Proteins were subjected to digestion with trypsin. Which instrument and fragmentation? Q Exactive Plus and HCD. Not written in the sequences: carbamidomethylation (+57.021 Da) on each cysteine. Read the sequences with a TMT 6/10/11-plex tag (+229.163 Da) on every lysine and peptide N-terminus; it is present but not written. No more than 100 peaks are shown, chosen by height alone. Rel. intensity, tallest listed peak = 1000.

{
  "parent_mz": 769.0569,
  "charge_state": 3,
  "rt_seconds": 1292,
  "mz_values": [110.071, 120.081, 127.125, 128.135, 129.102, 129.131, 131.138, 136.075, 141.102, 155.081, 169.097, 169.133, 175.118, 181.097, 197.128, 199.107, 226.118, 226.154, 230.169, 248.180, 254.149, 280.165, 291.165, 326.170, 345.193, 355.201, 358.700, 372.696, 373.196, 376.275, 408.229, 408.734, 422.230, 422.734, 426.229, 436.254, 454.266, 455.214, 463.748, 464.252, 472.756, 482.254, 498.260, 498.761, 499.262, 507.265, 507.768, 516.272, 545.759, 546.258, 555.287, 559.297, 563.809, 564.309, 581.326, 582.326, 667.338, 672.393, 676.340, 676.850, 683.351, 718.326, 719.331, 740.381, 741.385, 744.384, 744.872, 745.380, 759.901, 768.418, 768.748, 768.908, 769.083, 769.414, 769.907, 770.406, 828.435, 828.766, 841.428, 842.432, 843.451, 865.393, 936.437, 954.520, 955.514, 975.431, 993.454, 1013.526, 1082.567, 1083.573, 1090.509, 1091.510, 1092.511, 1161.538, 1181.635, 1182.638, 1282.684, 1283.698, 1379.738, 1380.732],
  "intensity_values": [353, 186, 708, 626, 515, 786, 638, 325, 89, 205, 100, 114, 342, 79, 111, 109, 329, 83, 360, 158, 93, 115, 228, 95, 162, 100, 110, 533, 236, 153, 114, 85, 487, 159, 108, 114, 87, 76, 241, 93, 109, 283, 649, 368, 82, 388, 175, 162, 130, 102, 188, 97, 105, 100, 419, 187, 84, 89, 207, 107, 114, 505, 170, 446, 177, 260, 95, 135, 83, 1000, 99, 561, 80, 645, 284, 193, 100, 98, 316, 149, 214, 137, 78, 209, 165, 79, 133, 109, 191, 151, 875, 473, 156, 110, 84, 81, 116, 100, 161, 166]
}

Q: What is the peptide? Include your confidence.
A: DHVYVTSLAPGAFPSNMNR [near certain]

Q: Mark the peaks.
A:
175.118 → y1
718.326 → y6
865.393 → y7
936.437 → y8
993.454 → y9
1090.509 → y10
545.759 → y10++
1161.538 → y11
345.193 → b1
482.254 → b2
581.326 → b3
291.165 → b3++
744.384 → b4
372.696 → b4++
843.451 → b5
422.230 → b5++
472.756 → b6++
516.272 → b7++
975.431 → y9-H2O
463.748 → b6-H2O++
1013.526 → b7-H2O
507.265 → b7-H2O++
563.809 → b8-H2O++
454.266 → a2
141.102 → internal AP-CO
155.081 → internal PG
169.097 → internal AP
226.118 → internal APG
499.262 → internal HVYV
110.071 → imm H
120.081 → imm F
136.075 → imm Y
230.169 → tag ion
127.125 → reporter
128.135 → reporter
129.131 → reporter
131.138 → reporter
373.196 → b4++ 13C
422.734 → b5++ 13C
464.252 → b6-H2O++ 13C
507.768 → b7-H2O++ 13C
546.258 → y10++ 13C
564.309 → b8-H2O++ 13C
582.326 → b3 13C
719.331 → y6 13C
1091.510 → y10 13C
1092.511 → y10 13C2